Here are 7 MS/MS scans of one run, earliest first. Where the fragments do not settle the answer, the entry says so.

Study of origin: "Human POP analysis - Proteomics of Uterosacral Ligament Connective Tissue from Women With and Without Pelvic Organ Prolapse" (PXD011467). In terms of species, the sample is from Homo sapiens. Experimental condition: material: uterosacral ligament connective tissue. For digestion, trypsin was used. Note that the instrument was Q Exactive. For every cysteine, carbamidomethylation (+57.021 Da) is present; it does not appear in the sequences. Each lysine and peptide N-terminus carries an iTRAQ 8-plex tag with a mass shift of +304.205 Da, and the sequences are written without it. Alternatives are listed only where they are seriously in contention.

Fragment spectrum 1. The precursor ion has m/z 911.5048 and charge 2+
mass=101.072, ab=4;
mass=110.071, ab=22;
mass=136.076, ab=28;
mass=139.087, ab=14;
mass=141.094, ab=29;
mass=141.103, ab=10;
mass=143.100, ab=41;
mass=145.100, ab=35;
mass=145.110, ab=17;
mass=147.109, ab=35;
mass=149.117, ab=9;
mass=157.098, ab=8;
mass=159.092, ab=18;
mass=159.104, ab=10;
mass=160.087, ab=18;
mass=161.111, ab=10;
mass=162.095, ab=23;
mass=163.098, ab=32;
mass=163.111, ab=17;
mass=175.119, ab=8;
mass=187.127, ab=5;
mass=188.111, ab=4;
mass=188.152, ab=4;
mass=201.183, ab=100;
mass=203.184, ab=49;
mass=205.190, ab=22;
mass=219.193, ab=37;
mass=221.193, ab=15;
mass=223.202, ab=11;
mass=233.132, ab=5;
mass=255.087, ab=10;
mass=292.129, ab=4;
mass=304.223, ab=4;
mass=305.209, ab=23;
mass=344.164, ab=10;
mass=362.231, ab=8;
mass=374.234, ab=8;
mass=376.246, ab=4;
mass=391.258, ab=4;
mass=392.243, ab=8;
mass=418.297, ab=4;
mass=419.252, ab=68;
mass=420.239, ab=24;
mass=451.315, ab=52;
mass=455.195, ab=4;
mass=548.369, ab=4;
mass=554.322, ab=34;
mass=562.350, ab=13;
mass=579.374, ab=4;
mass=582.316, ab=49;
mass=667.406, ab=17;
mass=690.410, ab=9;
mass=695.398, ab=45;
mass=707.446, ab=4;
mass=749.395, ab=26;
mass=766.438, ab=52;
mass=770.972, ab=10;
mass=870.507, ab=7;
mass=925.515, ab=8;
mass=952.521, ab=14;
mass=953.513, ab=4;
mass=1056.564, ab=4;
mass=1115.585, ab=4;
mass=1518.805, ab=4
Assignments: 451.315 = y1 | 579.374 = y2 | 870.507 = y4 | 1056.564 = y5 | 419.252 = b1 | 582.316 = b2 | 695.398 = b3 | 766.438 = b4 | 952.521 = b5 | 1115.585 = b6 | 562.350 = y2-NH3 | 690.410 = y3-NH3 | 391.258 = a1 | 554.322 = a2 | 667.406 = a3 | 101.072 = Q immonium | 136.076 = Y immonium | 159.092 = W immonium | 305.209 = cleaved tag
Match: NYLAWYQQK
Confidence in the match: very strong

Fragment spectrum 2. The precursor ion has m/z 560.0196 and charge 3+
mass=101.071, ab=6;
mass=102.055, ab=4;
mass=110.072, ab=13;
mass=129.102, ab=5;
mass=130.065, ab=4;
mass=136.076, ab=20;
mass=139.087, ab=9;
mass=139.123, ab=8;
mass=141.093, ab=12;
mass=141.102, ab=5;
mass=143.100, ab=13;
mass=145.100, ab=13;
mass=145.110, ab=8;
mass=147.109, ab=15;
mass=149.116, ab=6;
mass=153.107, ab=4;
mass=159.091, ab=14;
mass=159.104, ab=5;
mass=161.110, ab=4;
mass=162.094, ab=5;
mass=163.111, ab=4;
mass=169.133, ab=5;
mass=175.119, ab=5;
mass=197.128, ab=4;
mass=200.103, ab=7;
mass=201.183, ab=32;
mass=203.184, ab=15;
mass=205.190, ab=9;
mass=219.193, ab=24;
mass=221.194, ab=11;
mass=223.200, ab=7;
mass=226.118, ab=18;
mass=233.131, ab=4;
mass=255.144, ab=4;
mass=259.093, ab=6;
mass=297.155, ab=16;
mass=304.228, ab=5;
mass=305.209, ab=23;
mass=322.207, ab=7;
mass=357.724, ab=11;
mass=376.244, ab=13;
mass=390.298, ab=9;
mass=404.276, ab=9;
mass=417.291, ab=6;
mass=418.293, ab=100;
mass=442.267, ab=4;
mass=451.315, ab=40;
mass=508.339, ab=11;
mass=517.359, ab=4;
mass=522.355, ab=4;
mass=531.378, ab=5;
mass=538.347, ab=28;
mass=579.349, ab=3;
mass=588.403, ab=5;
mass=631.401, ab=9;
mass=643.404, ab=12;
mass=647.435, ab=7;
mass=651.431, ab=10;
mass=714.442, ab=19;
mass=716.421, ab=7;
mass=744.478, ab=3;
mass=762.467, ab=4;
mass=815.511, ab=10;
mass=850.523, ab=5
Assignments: 451.315 = y1 | 538.347 = y2 | 651.431 = y3 | 850.523 = y5 | 418.293 = b1 | 643.404 = b3 | 714.442 = b4 | 762.467 = y4-NH3 | 390.298 = a1 | 297.155 = internal-PQA | 101.071 = Q immonium | 305.209 = cleaved tag
Match: IPQAIAQLSK picked at isotope +1
Confidence in the match: very strong

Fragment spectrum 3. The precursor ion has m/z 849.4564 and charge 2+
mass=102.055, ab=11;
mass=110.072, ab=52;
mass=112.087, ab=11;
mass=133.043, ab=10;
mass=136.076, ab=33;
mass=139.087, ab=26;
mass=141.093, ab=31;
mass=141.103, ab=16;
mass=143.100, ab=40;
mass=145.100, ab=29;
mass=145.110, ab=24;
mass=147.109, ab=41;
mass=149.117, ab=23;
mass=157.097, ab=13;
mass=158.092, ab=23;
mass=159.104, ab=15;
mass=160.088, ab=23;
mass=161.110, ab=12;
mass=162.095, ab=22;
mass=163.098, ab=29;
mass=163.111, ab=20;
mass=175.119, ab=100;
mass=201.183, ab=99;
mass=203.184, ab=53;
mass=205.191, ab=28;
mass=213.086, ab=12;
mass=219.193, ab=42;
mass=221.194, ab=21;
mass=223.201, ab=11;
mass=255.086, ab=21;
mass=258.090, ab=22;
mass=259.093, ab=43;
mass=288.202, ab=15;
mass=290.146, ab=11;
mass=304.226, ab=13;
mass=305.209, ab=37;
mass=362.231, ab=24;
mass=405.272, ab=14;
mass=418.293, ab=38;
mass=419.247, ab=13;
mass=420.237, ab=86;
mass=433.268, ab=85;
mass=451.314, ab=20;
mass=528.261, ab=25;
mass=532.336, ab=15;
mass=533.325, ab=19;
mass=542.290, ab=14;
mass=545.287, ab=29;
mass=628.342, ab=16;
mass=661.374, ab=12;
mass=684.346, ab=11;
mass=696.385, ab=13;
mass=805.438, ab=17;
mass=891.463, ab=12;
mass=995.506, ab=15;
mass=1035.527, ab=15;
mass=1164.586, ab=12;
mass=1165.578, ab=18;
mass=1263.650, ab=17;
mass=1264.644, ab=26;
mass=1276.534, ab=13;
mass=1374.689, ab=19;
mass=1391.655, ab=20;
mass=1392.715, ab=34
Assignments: 175.119 = y1 | 288.202 = y2 | 545.287 = y4 | 805.438 = y6 | 1035.527 = y8 | 1164.586 = y9 | 1263.650 = y10 | 433.268 = b1 | 532.336 = b2 | 661.374 = b3 | 891.463 = b5 | 158.092 = y1-NH3 | 528.261 = y4-NH3 | 1391.655 = b9-NH3 | 405.272 = a1 | 102.055 = E immonium | 112.087 = R-NH3 immonium | 133.043 = C(cam) immonium | 1264.644 = y10 isotope
Match: QVETELFPCLR picked at isotope +2
Confidence in the match: very strong

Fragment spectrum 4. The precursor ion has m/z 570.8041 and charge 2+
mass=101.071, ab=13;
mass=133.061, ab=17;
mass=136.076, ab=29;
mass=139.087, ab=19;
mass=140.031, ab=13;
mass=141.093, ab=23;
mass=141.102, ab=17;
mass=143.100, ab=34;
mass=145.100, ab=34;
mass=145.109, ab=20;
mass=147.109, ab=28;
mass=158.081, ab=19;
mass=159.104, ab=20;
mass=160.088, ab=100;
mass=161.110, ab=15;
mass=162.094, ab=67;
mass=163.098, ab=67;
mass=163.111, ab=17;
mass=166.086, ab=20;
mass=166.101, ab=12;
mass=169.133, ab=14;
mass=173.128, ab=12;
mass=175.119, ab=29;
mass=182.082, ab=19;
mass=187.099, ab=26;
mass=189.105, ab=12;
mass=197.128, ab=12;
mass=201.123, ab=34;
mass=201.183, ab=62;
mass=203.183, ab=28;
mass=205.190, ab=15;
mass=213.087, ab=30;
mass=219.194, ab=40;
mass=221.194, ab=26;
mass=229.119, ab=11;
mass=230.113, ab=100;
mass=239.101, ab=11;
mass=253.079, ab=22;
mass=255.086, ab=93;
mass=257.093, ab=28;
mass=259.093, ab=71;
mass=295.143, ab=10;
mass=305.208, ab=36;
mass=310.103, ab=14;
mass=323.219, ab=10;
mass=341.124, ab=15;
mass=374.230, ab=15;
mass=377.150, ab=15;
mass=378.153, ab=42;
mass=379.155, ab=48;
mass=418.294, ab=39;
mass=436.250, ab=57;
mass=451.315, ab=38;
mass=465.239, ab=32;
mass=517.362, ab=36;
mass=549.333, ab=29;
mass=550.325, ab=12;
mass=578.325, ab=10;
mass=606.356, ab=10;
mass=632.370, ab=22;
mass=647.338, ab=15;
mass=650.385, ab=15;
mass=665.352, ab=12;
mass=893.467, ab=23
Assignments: 133.061 = y1 | 230.113 = y2 | 436.250 = b1 | 549.333 = b2 | 650.385 = b3 | 213.087 = y2-NH3 | 632.370 = b3-H2O
Match: MLTFNPN
Confidence in the match: very weak

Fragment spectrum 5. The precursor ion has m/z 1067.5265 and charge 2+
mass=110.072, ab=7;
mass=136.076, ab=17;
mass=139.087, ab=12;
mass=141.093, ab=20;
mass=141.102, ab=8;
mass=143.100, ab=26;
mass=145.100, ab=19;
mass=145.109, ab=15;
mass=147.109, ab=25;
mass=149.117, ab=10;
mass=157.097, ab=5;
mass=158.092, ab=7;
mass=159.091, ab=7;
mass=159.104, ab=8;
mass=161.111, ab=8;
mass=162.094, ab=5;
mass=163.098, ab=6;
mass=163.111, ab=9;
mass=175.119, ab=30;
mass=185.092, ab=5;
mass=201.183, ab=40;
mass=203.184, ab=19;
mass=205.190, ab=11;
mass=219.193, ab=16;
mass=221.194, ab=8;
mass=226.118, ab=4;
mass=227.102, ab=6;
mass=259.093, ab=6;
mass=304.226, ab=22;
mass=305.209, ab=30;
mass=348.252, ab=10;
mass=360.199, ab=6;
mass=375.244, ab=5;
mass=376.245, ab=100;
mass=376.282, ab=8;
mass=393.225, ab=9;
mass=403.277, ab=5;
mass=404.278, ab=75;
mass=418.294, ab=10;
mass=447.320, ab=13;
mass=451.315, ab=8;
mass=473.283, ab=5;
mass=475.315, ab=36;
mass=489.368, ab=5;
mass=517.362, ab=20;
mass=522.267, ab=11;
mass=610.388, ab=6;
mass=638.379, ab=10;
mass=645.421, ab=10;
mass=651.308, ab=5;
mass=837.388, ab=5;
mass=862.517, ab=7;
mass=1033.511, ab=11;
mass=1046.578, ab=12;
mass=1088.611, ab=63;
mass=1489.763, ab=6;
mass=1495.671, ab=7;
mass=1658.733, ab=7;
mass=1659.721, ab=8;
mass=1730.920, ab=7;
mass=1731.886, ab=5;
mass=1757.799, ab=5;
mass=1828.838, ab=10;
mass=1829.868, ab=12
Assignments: 175.119 = y1 | 393.225 = y3 | 522.267 = y4 | 651.308 = y5 | 837.388 = y6 | 1033.511 = y8 | 1495.671 = y12 | 1658.733 = y13 | 1757.799 = y14 | 376.245 = b1 | 475.315 = b2 | 638.379 = b3 | 158.092 = y1-NH3 | 348.252 = a1 | 447.320 = a2 | 610.388 = a3 | 136.076 = Y immonium | 159.091 = W immonium
Match: AVYSTNCPVWEEAFR picked at isotope +1
Confidence in the match: very strong

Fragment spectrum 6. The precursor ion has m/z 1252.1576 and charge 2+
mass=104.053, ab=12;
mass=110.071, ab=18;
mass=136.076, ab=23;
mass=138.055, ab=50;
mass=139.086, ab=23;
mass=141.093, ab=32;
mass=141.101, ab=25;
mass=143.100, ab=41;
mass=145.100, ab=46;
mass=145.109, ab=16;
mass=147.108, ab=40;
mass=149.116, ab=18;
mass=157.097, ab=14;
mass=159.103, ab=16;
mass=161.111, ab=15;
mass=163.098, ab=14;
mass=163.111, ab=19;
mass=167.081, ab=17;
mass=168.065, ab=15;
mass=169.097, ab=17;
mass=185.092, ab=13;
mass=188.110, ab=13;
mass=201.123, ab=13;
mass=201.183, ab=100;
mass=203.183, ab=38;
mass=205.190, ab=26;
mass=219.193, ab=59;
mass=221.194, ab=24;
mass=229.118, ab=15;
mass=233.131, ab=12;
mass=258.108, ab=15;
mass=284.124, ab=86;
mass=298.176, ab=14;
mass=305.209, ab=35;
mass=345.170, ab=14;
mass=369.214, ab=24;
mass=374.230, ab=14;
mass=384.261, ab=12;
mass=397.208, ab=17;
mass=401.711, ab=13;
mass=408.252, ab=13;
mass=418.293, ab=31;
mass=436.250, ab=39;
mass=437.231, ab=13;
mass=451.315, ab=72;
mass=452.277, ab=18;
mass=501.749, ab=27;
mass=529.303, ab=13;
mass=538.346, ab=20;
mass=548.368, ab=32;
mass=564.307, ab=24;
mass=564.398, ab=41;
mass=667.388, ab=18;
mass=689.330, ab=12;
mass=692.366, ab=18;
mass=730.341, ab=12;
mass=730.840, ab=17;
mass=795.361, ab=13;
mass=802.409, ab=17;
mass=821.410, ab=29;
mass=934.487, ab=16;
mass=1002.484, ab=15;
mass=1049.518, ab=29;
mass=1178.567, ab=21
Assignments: 451.315 = y1 | 564.398 = y2 | 436.250 = b1 | 564.307 = b2 | 692.366 = b3 | 821.410 = b4 | 934.487 = b5 | 1049.518 = b6 | 1178.567 = b7 | 408.252 = a1 | 104.053 = M immonium | 136.076 = Y immonium | 305.209 = cleaved tag
Match: MQQQ[+0.9840]LDEYQELLDIK
Confidence in the match: very strong

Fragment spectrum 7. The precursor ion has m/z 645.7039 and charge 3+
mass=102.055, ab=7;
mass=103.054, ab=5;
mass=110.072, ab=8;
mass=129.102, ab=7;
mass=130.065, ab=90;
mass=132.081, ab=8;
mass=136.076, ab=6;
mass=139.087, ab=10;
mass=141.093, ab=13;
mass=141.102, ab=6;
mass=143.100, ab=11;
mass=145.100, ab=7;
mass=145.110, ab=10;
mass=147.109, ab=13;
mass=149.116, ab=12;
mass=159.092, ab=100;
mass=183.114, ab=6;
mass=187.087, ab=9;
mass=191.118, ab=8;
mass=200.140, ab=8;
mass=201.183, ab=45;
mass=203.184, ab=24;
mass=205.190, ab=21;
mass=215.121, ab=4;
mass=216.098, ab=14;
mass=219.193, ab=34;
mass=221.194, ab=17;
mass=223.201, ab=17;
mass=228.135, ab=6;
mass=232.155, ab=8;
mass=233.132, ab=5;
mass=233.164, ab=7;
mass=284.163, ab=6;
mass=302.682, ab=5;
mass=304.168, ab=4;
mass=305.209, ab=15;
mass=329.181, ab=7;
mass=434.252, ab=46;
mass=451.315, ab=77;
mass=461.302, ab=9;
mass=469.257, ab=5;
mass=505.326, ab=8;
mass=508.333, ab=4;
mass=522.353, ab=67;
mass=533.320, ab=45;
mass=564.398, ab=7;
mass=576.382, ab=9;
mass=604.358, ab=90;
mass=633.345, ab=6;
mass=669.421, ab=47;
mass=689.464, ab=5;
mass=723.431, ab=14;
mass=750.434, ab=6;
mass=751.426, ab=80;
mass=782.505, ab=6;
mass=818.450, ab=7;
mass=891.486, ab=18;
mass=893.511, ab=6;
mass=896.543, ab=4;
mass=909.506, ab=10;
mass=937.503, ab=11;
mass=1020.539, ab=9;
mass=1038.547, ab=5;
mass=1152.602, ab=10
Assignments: 451.315 = y1 | 522.353 = y2 | 669.421 = y3 | 782.505 = y4 | 896.543 = y5 | 434.252 = b1 | 533.320 = b2 | 604.358 = b3 | 751.426 = b4 | 937.503 = b5 | 1038.547 = b6 | 1152.602 = b7 | 1020.539 = b6-H2O | 505.326 = a2 | 723.431 = a4 | 909.506 = a5 | 200.140 = internal-NL-CO | 216.098 = internal-TN | 228.135 = internal-NL | 329.181 = internal-TNL | 102.055 = E immonium | 159.092 = W immonium | 305.209 = cleaved tag
Match: EVAFWTNLFAK picked at isotope +1
Confidence in the match: very strong